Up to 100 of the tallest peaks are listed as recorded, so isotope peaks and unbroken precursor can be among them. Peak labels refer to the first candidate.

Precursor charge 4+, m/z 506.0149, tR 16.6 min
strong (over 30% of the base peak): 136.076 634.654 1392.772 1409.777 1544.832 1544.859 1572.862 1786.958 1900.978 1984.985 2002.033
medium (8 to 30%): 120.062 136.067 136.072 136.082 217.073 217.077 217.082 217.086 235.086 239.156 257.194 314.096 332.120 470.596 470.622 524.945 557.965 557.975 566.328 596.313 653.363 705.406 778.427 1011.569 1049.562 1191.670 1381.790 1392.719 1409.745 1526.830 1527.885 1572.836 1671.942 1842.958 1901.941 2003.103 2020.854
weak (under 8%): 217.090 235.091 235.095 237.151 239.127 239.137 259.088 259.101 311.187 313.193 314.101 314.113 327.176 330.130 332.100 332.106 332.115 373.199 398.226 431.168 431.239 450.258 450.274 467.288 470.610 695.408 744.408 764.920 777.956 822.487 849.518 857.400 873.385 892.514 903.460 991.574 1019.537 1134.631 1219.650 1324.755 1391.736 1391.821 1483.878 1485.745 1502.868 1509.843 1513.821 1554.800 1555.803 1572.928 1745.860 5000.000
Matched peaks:
y1 +T	120.062
y2 +D	235.091
y14	1554.800
b3 +RPG	311.187
b4 +R	467.288
b6 +GE	653.363
b6^2	327.176
b13	1409.777
b13^2	705.406
b13^3	470.596
b14 +Y	1572.836
b14^3	524.945
b15 +V	1671.942
b15^3	557.975
b16 +D	1786.958
b16^3	596.313
b17 +D	1901.941
b17^3	634.654
y2-18	217.082
y3-18	332.106
y4-18	431.168
b4-17	450.258
b13-18	1391.736
b13-17	1392.772
b14-17	1555.803
b14-17^2	778.427
a13	1381.790
a14	1544.832
int VDD	330.130
imm. Y	136.076
Best hit: RPGRGEPRFISVGYVDDT, good
Molecular formula: C88H137N27O28 | Calculated mass: 2020.0126 Da | Cleavages seen: 8 of 17 | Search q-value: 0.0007 | Residues the ladder does not order: R1-G3, G5-E6, P7-G13

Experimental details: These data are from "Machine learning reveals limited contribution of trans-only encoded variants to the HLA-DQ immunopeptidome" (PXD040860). The sample was obtained from Homo sapiens. Sample details: run type: fraction series; strain: IHW09063; material: HLA-homozygous B lymphoblastoid cells; medium: RPMI with 15% fetal bovine serum and sodium pyruvate; extract: HLA-DQ-bound peptides (SPVL3 antibody affinity eluate); fraction: RP-HPLC fraction 21. Protease: none. Measured on TripleTOF 5600.